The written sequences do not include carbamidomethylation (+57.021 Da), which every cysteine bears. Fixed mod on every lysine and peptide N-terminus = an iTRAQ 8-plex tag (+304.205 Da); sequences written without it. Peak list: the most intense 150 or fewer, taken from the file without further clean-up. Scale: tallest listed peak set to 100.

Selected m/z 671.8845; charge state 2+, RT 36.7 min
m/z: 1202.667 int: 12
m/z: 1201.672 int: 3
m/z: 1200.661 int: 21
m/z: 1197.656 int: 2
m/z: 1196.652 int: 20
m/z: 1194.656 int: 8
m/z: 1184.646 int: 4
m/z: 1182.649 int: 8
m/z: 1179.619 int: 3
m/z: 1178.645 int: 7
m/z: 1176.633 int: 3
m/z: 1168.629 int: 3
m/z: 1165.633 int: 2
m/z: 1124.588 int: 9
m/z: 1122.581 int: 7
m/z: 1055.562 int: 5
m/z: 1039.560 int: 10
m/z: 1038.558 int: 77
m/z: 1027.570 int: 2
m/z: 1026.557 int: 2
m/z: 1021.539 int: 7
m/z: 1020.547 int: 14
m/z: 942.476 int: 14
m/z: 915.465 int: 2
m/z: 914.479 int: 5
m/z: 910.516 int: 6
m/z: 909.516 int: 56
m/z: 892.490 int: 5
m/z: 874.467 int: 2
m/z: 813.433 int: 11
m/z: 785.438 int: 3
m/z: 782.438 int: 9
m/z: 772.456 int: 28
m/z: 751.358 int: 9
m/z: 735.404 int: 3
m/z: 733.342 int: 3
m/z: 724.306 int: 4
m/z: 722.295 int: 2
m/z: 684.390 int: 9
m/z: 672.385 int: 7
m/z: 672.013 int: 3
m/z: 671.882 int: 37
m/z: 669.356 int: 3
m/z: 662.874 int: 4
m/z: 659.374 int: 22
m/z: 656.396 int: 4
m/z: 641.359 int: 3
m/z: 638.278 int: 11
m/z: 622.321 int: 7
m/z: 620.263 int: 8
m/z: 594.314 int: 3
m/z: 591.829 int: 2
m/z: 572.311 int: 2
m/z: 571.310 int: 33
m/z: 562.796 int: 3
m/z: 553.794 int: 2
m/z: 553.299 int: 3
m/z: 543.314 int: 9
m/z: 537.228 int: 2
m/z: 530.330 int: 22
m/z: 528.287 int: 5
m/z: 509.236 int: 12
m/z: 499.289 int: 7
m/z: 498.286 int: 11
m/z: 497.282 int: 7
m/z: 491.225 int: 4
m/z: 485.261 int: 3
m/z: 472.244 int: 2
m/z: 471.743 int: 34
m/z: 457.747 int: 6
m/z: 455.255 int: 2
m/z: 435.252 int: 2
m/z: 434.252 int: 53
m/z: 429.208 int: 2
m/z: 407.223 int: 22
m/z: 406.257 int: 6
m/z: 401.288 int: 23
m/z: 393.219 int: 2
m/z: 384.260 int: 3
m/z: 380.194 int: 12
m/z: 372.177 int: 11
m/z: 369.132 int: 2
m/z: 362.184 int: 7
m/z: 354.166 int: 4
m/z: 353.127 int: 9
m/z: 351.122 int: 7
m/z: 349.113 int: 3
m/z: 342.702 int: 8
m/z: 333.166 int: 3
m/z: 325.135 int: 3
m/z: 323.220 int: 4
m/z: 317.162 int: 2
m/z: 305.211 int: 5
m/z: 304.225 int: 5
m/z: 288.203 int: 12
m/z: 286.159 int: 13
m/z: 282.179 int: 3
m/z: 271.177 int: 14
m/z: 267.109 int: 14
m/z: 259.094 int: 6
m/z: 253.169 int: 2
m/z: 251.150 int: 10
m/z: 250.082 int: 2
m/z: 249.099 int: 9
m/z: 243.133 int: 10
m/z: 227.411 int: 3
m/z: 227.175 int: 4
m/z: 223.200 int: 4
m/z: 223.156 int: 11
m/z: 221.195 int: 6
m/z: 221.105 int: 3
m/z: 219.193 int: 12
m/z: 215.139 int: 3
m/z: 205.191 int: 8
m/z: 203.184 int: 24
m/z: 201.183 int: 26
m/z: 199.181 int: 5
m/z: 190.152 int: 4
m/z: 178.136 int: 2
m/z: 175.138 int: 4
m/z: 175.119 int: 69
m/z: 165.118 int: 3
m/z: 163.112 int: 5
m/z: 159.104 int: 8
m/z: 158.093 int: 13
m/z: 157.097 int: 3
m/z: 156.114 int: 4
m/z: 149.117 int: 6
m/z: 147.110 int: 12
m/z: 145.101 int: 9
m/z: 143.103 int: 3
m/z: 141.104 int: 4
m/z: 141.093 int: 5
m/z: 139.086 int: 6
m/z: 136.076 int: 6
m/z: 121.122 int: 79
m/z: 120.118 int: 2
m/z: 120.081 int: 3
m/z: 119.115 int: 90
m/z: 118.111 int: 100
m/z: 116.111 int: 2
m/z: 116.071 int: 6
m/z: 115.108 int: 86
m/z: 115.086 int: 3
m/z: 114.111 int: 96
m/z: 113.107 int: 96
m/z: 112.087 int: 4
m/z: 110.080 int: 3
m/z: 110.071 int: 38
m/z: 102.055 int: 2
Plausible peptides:
1. EHIEELLR 99%
Modified residues: only the fixed ones
Bond coverage: 7 of 7
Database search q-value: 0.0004
Precursor neutral mass: 1341.754 Da
Ion assignments: 102.055 -> imm E | 110.071 -> imm H | 112.087 -> imm R-NH3 | 113.107 -> tag reporter | 114.111 -> tag reporter | 115.108 -> tag reporter | 116.111 -> tag reporter | 118.111 -> tag reporter | 119.115 -> tag reporter | 120.118 -> tag reporter | 121.122 -> tag reporter | 158.093 -> y1-NH3 | 175.119 -> y1 | 199.181 -> int LL-CO | 215.139 -> int IE-CO | 223.156 -> int HI-CO | 227.175 -> int LL | 243.133 -> int IE | 251.150 -> int HI | 259.094 -> int EE | 271.177 -> y2-NH3 | 288.203 -> y2 | 305.211 -> whole tag | 354.166 -> int IEE-H2O | 362.184 -> int HIE-H2O | 372.177 -> int IEE | 380.194 -> int HIE | 384.260 -> y3-NH3 | 401.288 -> y3 | 406.257 -> a1 | 407.223 -> b4 2+ | 434.252 -> b1 | 435.252 -> b1 13C | 455.255 -> y7 2+ | 471.743 -> b5 2+ | 472.244 -> b5 2+ 13C | 485.261 -> int IEEL | 509.236 -> int HIEE | 528.287 -> b6 2+ | 530.330 -> y4 | 543.314 -> a2 | 553.299 -> b2-H2O | 571.310 -> b2 | 572.311 -> b2 13C | 641.359 -> y5-H2O | 656.396 -> a3 | 659.374 -> y5 | 662.874 -> precursor-H2O 2+ | 671.882 -> precursor 2+ | 672.385 -> precursor 2+ 13C | 684.390 -> b3 | 772.456 -> y6 | 813.433 -> b4 | 892.490 -> y7-NH3 | 909.516 -> y7 | 910.516 -> y7 13C | 942.476 -> b5 | 1027.570 -> a6 | 1055.562 -> b6 | 1168.629 -> b7

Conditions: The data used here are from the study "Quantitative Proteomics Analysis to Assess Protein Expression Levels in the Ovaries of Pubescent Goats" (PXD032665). Organism of origin: Capra hircus. Sample conditions: strain: Anhui white goat; material: ovary; itraq mix: prepubertal and pubertal ovaries. Enzyme used for proteolysis: trypsin. MS instrument: Q Exactive HF.